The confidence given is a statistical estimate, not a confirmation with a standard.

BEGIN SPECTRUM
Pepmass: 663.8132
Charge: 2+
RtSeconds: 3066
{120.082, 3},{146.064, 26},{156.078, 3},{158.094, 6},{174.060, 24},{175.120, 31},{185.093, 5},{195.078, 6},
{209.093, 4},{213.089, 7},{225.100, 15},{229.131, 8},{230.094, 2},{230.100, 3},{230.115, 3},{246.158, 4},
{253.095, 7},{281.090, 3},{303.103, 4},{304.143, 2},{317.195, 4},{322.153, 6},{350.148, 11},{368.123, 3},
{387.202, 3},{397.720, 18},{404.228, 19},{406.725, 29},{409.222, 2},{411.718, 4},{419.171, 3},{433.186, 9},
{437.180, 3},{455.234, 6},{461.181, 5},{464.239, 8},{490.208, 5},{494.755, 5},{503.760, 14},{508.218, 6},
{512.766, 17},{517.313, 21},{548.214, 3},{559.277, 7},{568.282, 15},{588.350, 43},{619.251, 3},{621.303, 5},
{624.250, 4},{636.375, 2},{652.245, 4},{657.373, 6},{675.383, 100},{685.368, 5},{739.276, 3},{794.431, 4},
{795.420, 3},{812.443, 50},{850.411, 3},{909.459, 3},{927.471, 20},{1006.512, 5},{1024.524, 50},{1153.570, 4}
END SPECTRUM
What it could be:
- [Acetyl]-MEPDHSALSAAR, confident, 99%
PTMs: acetylation on the N-terminus
Mass error: +6.4 ppm
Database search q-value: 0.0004
Protein: Isoform 3 of Teneurin-4 (Tenm4, Q3UHK6-3)
Residues: 1-12
Neutral mass: 1325.612 Da
Stretches of unproven order: none
Fragment assignments:
y7: 675.383
y10: 1024.524
y8: 812.443
y6: 588.350
y1: 175.120
y8^2: 406.725
a1: 146.064
b1: 174.060
y5: 517.313
y9: 927.471
y4: 404.228
y8-H2O^2: 397.720
y10^2: 512.766
int. HS: 225.100
y11-H2O^2: 568.282
y10-H2O^2: 503.760
int. PDH: 350.148
y9^2: 464.239
y2-NH3: 229.131
int. DH: 253.095
int. PD: 213.089
y1-NH3: 158.094
y9-H2O^2: 455.234
y7-H2O: 657.373
int. PDHSA: 508.218
int. PD-CO: 185.093
int. PDHSAL: 621.303
y10-H2O: 1006.512
y8-H2O: 794.431
b2: 303.103
y2: 246.158
y11: 1153.570
y3: 317.195
b5: 652.245
a5: 624.250
y4-NH3: 387.202
int. PDHS: 437.180
y9-H2O: 909.459
b6: 739.276
int. SAA: 230.115
y8-NH3: 795.420
int. HSAL: 409.222

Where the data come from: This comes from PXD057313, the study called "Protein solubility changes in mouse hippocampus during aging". The sample was taken from Mus musculus. The sample: run type: fraction series; material: hippocampus; fraction: 7. Proteins were cut into peptides with trypsin. MS instrument: Orbitrap Exploris 480 | fragmentation: HCD.